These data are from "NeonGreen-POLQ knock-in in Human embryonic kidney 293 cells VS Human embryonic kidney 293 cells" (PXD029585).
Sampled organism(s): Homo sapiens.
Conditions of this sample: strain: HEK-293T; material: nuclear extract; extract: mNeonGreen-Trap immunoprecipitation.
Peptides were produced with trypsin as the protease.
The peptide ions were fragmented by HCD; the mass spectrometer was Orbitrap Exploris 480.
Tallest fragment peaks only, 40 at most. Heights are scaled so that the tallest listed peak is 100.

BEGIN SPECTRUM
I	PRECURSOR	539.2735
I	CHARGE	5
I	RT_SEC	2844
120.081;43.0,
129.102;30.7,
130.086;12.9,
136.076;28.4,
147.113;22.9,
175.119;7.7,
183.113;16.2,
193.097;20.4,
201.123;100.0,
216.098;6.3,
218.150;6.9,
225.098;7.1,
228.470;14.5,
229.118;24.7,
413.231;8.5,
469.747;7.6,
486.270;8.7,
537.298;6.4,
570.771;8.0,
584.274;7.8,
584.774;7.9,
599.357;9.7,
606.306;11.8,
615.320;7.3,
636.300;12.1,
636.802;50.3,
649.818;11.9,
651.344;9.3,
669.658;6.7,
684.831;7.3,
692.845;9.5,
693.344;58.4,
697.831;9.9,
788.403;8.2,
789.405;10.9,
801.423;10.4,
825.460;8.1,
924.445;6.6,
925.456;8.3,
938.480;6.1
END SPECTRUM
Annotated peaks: 120.081 is F immonium; 129.102 is y1-H2O; 130.086 is y1-NH3; 147.113 is y1; 201.123 is y2-NH3; 218.150 is y2; 225.098 is int(HS); 469.747 is y8++; 486.270 is b4; 537.298 is b9++; 599.357 is b5; 606.306 is y11++; 615.320 is b11-H2O++; 649.818 is y12++; 669.658 is b18+++; 693.344 is b19+++; 801.423 is y7; 938.480 is y8
Suggested sequence: ERVTIIHSHSSFSAMAHDALFHAK
P(correct): 90%
Elemental formula: C119H182N36O34S; Precursor error: -1.1 ppm; Bonds covered: 11 of 23; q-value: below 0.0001; Species: Homo sapiens; Order taken from the database: E1-T4, I6-H9, S10-F12, A14-A16, L20-H22